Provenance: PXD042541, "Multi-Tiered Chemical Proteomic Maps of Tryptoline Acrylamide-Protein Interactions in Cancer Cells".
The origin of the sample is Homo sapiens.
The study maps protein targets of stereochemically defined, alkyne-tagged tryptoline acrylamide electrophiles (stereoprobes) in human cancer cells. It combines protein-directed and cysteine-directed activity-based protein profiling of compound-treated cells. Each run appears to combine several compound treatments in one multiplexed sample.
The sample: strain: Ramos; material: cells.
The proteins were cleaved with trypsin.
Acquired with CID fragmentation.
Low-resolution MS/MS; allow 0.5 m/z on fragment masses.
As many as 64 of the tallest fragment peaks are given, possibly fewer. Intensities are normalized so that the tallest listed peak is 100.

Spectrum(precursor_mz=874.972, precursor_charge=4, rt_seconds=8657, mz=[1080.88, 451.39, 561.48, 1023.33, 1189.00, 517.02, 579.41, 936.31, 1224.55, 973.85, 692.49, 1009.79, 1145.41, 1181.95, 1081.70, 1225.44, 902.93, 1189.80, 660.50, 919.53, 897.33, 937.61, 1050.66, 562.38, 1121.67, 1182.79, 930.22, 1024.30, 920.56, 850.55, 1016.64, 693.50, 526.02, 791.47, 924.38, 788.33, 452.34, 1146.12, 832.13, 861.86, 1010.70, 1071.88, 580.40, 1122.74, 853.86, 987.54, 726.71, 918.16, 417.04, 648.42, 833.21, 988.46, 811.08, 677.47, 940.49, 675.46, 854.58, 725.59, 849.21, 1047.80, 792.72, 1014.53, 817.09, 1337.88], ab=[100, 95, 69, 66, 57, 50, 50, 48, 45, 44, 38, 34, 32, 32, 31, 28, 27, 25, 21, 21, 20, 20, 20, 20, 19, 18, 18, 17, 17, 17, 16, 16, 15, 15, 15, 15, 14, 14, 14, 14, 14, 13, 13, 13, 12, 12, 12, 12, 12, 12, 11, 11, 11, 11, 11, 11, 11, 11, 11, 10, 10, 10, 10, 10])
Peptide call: (+304.21)-QSQTTSIASEDPLQNLC(+57.02)LASQEVLQK(+304.21) [confident]
Molecular formula: C136[13C]14H252N36[15N]4O52S
Calculated monoisotopic mass: 3495.8376 Da
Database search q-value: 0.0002
Neutral mass: 3495.859 Da
Peaks accounted for: 451.39 is y1, 452.34 is y1 13C, 561.48 is y2-H2O, 579.41 is y2, 580.40 is y2 13C, 648.42 is b3, 675.46 is y3-NH3, 692.49 is y3, 693.50 is y3 13C, 791.47 is y4, 832.13 is b13++, 850.55 is b5, 918.16 is y13++, 919.53 is b6-H2O, 937.61 is b6, 1009.79 is b16++, 1023.33 is y15++, 1050.66 is b7, 1080.88 is y16++, 1121.67 is b8, 1122.74 is b8 13C, 1145.41 is y17++, 1146.12 is b18++, 1181.95 is b19++, 1189.00 is y18++, 1224.55 is y19++, 1337.88 is b10